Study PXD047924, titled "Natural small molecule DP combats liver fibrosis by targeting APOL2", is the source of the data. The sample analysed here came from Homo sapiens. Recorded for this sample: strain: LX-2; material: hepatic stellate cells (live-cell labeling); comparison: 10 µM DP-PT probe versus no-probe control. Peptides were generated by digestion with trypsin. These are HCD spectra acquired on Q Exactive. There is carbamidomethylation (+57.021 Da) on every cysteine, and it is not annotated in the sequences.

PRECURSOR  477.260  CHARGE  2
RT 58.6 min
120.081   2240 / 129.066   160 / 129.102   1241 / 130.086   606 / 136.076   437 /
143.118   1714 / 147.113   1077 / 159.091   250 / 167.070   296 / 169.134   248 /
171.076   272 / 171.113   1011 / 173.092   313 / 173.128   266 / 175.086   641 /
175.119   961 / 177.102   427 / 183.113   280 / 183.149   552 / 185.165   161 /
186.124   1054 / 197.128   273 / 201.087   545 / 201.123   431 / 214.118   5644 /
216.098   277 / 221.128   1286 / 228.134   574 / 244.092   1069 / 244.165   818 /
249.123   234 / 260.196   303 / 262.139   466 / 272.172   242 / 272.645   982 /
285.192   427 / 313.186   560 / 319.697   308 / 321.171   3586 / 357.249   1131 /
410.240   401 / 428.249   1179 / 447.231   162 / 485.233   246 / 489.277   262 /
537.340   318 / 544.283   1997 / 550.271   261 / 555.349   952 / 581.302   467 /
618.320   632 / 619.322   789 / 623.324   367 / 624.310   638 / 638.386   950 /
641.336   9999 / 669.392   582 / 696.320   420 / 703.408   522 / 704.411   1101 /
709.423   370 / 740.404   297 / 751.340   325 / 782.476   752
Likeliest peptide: (carb)-GLVPPNASR
Conf.: 85%
Close rivals: n/a
Modified residues: carbamylation on the N-terminus
Molecular formula: C40H68N14O13
Calculated mass: 952.5090 Da
Share of listed intensity explained: 49%
Backbone bonds with an ion: 5 of 8
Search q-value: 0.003
From protein: Galectin-7 (LGALS7, P47929)
Precursor neutral mass: 952.505 Da
Annotation: y1 (175.119), y4 (447.231), y5 (544.283), y5++ (272.645), y6 (641.336), y6++ (321.171), y7 (740.404), b2 (214.118), b3 (313.186), b4 (410.240), y6-H2O (623.324), y6-NH3 (624.310), b5-H2O (489.277), a2 (186.124), a3 (285.192), int. VP-CO (169.134), int. VP (197.128)